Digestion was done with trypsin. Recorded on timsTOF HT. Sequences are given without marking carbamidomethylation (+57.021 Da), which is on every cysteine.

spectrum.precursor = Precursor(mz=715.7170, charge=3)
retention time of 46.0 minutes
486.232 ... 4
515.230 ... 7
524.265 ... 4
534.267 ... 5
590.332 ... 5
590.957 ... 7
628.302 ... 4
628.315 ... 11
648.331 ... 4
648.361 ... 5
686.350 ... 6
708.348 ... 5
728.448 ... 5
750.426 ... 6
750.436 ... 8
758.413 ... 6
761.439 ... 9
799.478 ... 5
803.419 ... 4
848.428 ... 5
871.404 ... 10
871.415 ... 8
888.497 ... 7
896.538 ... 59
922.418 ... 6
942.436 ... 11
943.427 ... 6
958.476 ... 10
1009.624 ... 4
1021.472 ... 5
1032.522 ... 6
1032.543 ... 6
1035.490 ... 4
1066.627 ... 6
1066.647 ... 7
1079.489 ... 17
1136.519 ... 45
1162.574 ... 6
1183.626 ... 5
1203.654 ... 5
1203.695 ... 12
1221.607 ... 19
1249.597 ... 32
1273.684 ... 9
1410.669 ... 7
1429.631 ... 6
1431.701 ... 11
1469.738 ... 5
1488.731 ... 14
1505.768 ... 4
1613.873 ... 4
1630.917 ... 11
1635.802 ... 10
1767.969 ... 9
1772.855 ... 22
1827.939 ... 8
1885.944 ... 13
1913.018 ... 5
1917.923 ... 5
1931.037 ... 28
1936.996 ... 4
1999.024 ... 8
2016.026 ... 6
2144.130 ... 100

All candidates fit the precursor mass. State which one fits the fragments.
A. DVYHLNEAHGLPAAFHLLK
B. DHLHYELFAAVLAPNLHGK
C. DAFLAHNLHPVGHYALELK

Option A, DVYHLNEAHGLPAAFHLLK. In terms of matched b and y ions, the counts are 21 for A, 1 for B and 2 for C.

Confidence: near certain
Annotation: 515.230 (b4), 524.265 (int. PAAFH), 628.315 (b5), 728.448 (y6), 799.478 (y7), 871.404 (b7), 896.538 (y8), 942.436 (b8), 1009.624 (y9), 1066.647 (y10), 1079.489 (b9), 1136.519 (b10), 1203.695 (y11), 1221.607 (a11), 1249.597 (b11), 1488.731 (b14), 1613.873 (y15-NH3), 1630.917 (y15), 1635.802 (b15), 1767.969 (y16), 1772.855 (b16), 1885.944 (b17), 1913.018 (y17-H2O), 1931.037 (y17), 1999.024 (b18)